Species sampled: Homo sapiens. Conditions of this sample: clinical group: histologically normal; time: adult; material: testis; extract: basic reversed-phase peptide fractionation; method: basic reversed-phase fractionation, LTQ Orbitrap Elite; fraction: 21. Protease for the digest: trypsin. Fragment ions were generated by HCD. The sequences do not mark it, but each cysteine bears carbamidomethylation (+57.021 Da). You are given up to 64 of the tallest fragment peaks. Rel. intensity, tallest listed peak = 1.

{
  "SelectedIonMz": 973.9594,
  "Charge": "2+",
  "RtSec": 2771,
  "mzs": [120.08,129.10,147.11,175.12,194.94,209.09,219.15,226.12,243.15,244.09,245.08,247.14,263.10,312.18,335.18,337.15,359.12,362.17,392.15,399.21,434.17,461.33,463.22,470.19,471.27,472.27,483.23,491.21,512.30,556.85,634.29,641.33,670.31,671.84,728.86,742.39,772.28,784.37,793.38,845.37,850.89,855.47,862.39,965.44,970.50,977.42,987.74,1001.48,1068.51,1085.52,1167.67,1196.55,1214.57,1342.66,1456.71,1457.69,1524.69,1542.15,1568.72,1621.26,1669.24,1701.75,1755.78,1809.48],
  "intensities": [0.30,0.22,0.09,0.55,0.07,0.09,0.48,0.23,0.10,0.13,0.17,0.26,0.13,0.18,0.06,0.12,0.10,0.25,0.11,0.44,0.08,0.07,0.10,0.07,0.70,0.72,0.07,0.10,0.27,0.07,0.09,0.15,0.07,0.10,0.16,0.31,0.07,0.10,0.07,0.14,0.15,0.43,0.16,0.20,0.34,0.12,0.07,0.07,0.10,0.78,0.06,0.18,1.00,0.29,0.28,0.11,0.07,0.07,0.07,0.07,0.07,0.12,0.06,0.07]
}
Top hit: VFDENKEDDLTELSHR - firm, 99%
Precursor error: +1.3 ppm; Bonds covered: 14 of 15; Protein: Protein diaphanous homolog 2 (DIAPH2, O60879); Organism: Homo sapiens; Precursor neutral mass: 1945.904 Da
Peak assignments:
mz,ion
120.08,F immonium
175.12,y1
219.15,a2
243.15,int(NK)
244.09,int(EN)
245.08,int(DE)
247.14,b2
263.10,int(FD)
312.18,y2
359.12,int(DEN)
362.17,b3
392.15,int(FDE)
399.21,y3
463.22,a4
491.21,b4
512.30,y4
641.33,y5
671.84,y11^2
728.86,y12^2
742.39,y6
784.37,y13-18^2
793.38,y13^2
845.37,b7-17
850.89,y14^2
855.47,y7
862.39,b7
965.44,prec-17^2
970.50,y8
977.42,b8
1085.52,y9
1196.55,y10-18
1214.57,y10
1342.66,y11
1456.71,y12
1568.72,y13-17
1755.78,b15-17